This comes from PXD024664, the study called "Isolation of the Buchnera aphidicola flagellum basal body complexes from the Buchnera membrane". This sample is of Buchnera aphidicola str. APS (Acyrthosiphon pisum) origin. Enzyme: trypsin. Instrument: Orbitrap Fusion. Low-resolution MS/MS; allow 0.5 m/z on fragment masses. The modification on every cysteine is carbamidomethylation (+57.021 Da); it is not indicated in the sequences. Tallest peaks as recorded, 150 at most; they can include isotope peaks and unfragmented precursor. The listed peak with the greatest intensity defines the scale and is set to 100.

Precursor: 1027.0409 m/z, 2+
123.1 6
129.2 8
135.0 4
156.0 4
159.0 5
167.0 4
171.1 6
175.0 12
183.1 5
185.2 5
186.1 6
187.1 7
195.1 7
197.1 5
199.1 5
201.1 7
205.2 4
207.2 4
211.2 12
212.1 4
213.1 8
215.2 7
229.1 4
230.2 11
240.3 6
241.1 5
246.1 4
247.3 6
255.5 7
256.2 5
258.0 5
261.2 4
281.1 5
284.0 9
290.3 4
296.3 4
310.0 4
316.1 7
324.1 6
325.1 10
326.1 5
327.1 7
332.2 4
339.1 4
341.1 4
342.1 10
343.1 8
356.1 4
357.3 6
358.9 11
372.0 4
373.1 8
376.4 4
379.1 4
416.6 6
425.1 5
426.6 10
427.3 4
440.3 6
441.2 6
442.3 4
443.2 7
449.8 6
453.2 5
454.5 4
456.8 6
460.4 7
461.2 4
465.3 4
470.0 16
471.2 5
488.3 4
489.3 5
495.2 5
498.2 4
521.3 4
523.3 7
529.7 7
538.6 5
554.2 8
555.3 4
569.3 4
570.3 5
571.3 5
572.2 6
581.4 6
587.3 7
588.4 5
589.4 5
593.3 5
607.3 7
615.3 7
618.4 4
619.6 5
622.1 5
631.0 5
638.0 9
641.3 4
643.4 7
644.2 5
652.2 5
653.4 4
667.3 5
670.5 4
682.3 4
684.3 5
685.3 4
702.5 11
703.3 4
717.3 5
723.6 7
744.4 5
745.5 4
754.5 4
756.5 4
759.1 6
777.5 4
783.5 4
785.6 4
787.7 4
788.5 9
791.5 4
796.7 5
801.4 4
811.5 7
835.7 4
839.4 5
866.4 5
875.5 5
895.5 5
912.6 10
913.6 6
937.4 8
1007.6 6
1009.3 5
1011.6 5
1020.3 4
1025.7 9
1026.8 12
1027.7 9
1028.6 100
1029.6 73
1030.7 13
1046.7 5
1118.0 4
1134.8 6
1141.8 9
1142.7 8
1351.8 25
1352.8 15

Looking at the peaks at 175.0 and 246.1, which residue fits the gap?
Gap 71.1: alanine (A), residue mass 71.0.

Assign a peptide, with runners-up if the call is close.
ITQEDDPLIPWWVTLAR (0.99)

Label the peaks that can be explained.
175.0 y1, 187.1 a2, 197.1 b2-H2O, 215.2 b2, 246.1 y2, 325.1 b3-H2O, 443.2 y4-NH3, 460.4 y4, 569.3 b5-H2O, 570.3 b5-NH3, 587.3 b5, 684.3 b6-H2O, 702.5 b6, 703.3 b6 13C, 895.5 b8-NH3, 912.6 b8, 1007.6 b9-H2O, 1011.6 y8-NH3, 1141.8 y9, 1142.7 y9 13C, 1351.8 y11, 1352.8 y11 13C

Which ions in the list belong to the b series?
b2, b5, b6 and b8.